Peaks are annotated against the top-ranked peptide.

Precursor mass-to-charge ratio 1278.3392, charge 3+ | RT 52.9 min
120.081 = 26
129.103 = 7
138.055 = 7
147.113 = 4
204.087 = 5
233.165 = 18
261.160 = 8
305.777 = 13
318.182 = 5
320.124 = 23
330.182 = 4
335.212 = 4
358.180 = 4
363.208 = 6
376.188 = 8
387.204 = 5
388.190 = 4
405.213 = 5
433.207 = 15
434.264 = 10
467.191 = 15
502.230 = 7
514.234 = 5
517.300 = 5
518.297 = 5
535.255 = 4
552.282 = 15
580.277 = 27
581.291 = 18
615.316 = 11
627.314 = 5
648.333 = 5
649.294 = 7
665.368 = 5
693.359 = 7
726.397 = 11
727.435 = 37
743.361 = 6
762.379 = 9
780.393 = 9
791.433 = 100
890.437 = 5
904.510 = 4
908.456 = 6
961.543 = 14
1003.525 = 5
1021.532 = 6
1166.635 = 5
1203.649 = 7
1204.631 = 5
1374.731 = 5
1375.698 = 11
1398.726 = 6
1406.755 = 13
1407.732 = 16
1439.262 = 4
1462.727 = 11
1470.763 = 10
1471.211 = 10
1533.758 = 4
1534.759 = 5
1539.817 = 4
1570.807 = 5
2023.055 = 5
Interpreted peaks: {"120.081": "imm F", "129.103": "y1-H2O", "147.113": "y1", "233.165": "a2", "261.160": "b2", "318.182": "internal GFI", "320.124": "internal DGF", "358.180": "b3-H2O", "376.188": "b3", "405.213": "a4", "433.207": "b4", "434.264": "y4", "517.300": "y5-CH4SO", "552.282": "a5", "580.277": "b5", "581.291": "y5", "665.368": "a6", "693.359": "b6", "727.435": "y7-CH4SO", "762.379": "b7-H2O", "780.393": "b7", "791.433": "y7", "904.510": "y8", "961.543": "y9", "1003.525": "b10-H2O", "1021.532": "b10", "1203.649": "y11", "1375.698": "y13", "1398.726": "y14-CH4SO", "1406.755": "y27^2", "1462.727": "y14", "1470.763": "y29^2", "1533.758": "y15", "1534.759": "y15 13C", "1570.807": "y31^2"}
Best candidate: FIDGFISLGAPWGGSIKPMLVLASGDNQGIPIM[Oxidation]SSIK
Confidence in the match: 0.99
Theoretical neutral mass: 3831.9943 Da
Mass error: +0.4 ppm
Cleavages seen: 18 of 36
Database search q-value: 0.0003
Order not shown by the fragments: F1-I2, G9-A10, P11-L22, G25-D26, N27-Q28, P31-I32, S34-I36

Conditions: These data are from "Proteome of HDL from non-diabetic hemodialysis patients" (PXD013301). The sample analysed here came from Homo sapiens. The sample: material: HDL from plasma; clinical group: hemodialysis, non-diabetic. Enzyme: trypsin. Recorded on Q Exactive.